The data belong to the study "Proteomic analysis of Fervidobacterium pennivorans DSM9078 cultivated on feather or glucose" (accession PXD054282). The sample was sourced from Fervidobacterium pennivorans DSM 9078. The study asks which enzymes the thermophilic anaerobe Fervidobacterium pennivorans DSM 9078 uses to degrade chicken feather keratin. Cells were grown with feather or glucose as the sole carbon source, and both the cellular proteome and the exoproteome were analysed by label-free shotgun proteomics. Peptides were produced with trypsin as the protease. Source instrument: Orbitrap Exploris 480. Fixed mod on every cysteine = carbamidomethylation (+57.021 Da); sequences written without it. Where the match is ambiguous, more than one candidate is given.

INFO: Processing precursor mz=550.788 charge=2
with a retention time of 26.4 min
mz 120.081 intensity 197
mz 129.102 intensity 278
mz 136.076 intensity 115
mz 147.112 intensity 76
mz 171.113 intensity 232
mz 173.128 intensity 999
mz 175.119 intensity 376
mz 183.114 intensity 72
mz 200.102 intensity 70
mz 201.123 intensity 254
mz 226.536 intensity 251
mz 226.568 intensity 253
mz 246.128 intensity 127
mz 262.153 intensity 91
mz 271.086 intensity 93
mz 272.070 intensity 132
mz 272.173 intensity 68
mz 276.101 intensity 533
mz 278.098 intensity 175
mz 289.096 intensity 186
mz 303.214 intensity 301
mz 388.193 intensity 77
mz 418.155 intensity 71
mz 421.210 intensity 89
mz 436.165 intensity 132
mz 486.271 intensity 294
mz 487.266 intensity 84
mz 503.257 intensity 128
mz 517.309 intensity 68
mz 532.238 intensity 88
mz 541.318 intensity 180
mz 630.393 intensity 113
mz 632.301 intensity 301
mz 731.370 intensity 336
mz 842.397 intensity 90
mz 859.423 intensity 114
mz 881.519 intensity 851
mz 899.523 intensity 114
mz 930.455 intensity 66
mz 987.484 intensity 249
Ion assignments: 171.113 (b2) | 175.119 (y1) | 421.210 (y7-H2O^2) | 503.257 (y4) | 632.301 (y5) | 731.370 (y6) | 842.397 (y7-NH3) | 859.423 (y7) | 930.455 (y8) | 987.484 (y9)
Peptide matches: {"LGAQVENVDR": "99%"}
PTMs: none | Molecular formula: C45H77N15O17 | Monoisotopic mass: 1099.5622 Da | Matched intensity: 24% | Backbone bonds with an ion: 7 of 9 | Taxon: Fervidobacterium pennivorans | Neutral mass: 1099.561 Da